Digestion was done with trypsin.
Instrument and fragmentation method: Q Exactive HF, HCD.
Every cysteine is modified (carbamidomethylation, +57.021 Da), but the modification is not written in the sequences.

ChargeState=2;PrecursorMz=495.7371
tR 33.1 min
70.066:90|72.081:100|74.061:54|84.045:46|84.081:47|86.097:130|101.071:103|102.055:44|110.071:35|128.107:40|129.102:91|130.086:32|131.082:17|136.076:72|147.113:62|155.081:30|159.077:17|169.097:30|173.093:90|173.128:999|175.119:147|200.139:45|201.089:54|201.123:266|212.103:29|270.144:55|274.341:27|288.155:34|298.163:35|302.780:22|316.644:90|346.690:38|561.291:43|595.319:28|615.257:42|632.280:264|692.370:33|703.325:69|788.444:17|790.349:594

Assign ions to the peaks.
[(175.12, "y1 +R"), (632.28, "y5"), (316.64, "y5++"), (703.33, "y6 +A"), (790.35, "y7 +S"), (201.12, "b2 +TV"), (288.16, "b3 +S"), (615.26, "y5-NH3"), (270.14, "b3-H2O"), (74.06, "a1"), (173.13, "a2"), (131.08, "internal SA-CO"), (159.08, "internal SA"), (169.10, "internal AP"), (212.10, "internal PN"), (70.07, "P immonium"), (72.08, "V immonium")]

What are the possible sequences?
TVSAPNMDR [confident, 99%]

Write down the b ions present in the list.
b2 and b3.

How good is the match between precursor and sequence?
Theory gives m/z 495.7373; the error is then -0.4 ppm.

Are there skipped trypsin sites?
There are none.

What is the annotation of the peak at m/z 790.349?
That peak, m/z 790.349, is y7: the last 7 residues (SAPNMDR), charge 1+.